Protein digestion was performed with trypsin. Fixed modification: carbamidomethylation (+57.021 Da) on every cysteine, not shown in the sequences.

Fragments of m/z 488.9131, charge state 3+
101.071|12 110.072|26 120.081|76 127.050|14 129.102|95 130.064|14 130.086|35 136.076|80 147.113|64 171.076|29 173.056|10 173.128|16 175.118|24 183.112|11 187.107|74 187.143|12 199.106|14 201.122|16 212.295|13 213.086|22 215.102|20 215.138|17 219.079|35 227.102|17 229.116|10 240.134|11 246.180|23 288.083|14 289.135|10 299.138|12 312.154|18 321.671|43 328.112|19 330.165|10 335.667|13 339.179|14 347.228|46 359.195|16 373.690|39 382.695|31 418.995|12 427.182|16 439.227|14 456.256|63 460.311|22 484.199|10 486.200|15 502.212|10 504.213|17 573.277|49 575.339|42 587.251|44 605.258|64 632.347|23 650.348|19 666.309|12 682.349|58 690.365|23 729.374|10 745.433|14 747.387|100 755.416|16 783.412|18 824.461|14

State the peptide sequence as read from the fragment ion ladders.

Converting the precursor at m/z 488.9131 (3+) to neutral mass gives 1463.717 Da.

Starting from water plus a proton (19.018), the y series reads from the C-terminus:
y1 147.113: +128.095 = K
y2 246.180: +99.067 = V
y3 347.228: +101.048 = T
y4 460.311: +113.083 = L/I
y5 575.339: +115.028 = D
y6 690.365: +115.026 = D
y7 747.387: +57.022 = G
From the last y ion to the whole peptide (MH+): 717.34 = an unread stretch

Reading the b ions from the N-terminus, with a proton (1.007) as the start:
b 504.213: +503.206 = an unread stretch
b 605.258: +101.045 = T

Joining the ladders at b 605.258 and y 747.387: 113.09 = L/I

From these steps alone: <503.206>TLGDDLTVK. I and L are not distinguished.

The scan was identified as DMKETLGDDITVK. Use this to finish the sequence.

503.206: DMKE, 503.205 by calculation
Its calculated mass is 1463.718 Da, and the precursor gives 1463.717.

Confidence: 0.99
Identified fragments:
m/z 747.387: y7
m/z 129.102: y1-H2O
m/z 147.113: y1
m/z 605.258: b5
m/z 347.228: y3
m/z 587.251: b5-H2O
m/z 575.339: y5
m/z 130.086: y1-NH3
m/z 219.079: a2
m/z 246.180: y2
m/z 690.365: y6
m/z 460.311: y4
m/z 312.154: internal-DIT-H2O
m/z 504.213: b4
m/z 486.200: b4-H2O
m/z 288.083: internal-GDD
m/z 729.374: y7-H2O
m/z 330.165: internal-DIT